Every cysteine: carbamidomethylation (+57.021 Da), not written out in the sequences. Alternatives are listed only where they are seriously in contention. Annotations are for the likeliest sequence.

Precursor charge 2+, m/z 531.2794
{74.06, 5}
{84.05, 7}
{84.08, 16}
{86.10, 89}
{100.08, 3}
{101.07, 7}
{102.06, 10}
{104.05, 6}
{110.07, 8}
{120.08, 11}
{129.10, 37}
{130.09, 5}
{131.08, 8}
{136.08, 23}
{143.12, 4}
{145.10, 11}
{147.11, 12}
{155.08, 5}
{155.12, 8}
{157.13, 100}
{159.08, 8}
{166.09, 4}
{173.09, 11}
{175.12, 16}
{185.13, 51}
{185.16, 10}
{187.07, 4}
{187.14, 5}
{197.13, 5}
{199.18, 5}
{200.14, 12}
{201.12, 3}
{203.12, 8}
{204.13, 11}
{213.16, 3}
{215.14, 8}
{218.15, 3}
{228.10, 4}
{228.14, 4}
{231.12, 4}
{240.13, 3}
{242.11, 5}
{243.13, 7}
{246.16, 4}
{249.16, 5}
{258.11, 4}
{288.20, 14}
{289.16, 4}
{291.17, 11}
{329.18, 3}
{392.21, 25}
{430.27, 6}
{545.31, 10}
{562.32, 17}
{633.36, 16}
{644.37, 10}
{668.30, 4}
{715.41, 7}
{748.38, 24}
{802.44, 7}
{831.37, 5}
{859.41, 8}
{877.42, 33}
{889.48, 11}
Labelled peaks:
175.12  y1 +R
246.16  y2 +A
430.27  y4 +AI
545.31  y5 +D
644.37  y6 +V
715.41  y7 +A
802.44  y8 +S
889.48  y9 +S
173.09  b2 +AT
155.08  b2-H2O
242.11  b3-H2O
145.10  a2
74.06  Imm-T
86.10  Imm-L/I
Candidates, best first: {"ATSSAVDAIAR": 0.90}
Chemical formula: C43H76N14O17
Theoretical neutral mass: 1060.5513 Da
Precursor error: -6.6 ppm
Backbone bonds with an ion: 8 of 10
Order taken from the database: A1-T2, A8-I9

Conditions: Protease: trypsin.